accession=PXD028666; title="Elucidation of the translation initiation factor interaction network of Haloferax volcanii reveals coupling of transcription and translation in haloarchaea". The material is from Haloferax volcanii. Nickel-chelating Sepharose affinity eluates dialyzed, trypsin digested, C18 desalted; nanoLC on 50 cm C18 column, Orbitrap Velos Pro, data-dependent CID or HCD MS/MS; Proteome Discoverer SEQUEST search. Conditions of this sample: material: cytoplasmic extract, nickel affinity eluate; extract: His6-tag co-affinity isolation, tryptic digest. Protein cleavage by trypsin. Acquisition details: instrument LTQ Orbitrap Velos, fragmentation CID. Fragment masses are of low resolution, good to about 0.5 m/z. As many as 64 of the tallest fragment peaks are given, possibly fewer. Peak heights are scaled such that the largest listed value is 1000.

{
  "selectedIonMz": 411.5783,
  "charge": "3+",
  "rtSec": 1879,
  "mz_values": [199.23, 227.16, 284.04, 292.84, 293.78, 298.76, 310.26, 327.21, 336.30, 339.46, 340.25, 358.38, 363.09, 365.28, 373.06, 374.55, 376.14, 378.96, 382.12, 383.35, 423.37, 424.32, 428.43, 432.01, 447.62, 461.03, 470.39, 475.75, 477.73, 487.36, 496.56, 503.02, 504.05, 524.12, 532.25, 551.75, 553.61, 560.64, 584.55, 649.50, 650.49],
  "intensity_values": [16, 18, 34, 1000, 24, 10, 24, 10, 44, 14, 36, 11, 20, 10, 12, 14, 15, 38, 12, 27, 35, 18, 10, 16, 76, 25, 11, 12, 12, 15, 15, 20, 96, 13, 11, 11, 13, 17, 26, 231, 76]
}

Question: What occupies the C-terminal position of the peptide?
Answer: R, arginine.

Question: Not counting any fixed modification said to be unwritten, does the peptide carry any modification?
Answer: No, nothing to report.

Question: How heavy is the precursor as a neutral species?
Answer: Computed: 1231.713 Da. Method: (m/z − 1.00728) × 3.

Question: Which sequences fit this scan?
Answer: LIIHGDPGVRR
Match confidence: 99%
Could also be: none close

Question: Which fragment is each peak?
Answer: y5(2+) 292.84, b6 649.50, y9(2+) 504.05, b6+i 650.49, y8(2+) 447.62, y7(2+) 378.96, b3 340.25, y5 584.55